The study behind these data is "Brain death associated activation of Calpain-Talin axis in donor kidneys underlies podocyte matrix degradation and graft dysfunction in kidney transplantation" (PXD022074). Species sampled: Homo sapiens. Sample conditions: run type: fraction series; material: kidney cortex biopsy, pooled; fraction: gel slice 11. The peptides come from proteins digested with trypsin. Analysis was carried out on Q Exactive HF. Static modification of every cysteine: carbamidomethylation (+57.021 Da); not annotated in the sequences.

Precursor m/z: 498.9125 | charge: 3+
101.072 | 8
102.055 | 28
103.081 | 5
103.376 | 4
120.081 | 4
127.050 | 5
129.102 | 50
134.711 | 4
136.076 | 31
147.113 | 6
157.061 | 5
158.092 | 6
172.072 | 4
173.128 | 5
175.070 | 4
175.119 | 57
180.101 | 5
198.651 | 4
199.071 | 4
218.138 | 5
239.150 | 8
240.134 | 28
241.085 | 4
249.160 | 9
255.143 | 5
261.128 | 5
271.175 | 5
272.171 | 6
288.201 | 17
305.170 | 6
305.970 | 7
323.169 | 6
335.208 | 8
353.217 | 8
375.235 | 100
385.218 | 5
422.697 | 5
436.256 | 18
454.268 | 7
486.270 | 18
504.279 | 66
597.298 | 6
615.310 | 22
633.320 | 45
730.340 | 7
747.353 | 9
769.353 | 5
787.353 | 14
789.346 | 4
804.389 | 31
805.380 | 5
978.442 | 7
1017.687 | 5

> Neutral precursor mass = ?
Applying (m/z − 1.00728) × 3 yields 1493.716 Da.

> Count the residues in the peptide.
Number of residues: 13.

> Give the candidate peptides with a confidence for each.
- QKLM(+15.99)SSGNEESLR	99%

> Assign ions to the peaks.
y1 (175.12) | y2 (288.20) | y3 (375.24) | y4 (504.28) | y5 (633.32) | y6 (747.35) | y7 (804.39) | y9 (978.44) | y1-NH3 (158.09) | y2-NH3 (271.18) | y4-H2O (486.27) | y5-H2O (615.31) | y6-NH3 (730.34) | y7-NH3 (787.35) | b2-H2O (239.15) | b2-NH3 (240.13) | b2-H2O 2+ (120.08) | b3-NH3 (353.22) | b8-H2O 2+ (422.70) | a1 (101.07) | int SS-H2O (157.06) | int GN (172.07) | int SS (175.07) | int LM(+15.99) (261.13) | imm E (102.06)

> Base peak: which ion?
Peak m/z 375.235 -> y3: the last 3 residues (SLR), charge 1+.